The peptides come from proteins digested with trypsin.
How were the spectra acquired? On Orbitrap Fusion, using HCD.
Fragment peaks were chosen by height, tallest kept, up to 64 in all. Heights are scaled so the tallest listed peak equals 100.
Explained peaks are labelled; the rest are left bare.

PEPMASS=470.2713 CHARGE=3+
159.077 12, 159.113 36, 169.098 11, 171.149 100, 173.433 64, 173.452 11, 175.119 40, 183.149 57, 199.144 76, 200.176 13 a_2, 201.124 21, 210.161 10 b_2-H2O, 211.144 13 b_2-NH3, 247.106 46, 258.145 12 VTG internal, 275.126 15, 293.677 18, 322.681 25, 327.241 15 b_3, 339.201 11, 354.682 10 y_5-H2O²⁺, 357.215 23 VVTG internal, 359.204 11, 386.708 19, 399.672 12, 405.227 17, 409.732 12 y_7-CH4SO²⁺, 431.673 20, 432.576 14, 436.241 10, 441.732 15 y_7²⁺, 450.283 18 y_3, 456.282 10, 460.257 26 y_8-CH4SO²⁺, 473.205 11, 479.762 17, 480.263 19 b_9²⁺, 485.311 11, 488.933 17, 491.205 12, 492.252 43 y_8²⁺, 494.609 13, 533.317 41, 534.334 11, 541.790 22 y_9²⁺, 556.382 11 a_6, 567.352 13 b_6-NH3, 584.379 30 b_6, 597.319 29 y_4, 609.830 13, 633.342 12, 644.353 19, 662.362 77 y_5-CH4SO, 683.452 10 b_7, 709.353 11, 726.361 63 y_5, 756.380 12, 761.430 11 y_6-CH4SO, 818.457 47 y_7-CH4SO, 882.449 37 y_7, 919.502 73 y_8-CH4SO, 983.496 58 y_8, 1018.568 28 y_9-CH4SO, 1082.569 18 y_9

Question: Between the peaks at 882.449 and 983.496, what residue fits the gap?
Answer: Taking the difference yields 101.047, in agreement with threonine (T), residue mass 101.048.

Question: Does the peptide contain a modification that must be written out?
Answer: Yes, namely oxidation on M9.

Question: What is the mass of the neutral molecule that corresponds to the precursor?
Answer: Neutral mass: 1407.792 Da; formula: (m/z − 1.00728) × 3.

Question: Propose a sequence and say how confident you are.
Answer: KVVVTGVEM(+15.99)FRK
Confidence: 0.99
Alternatives: nothing close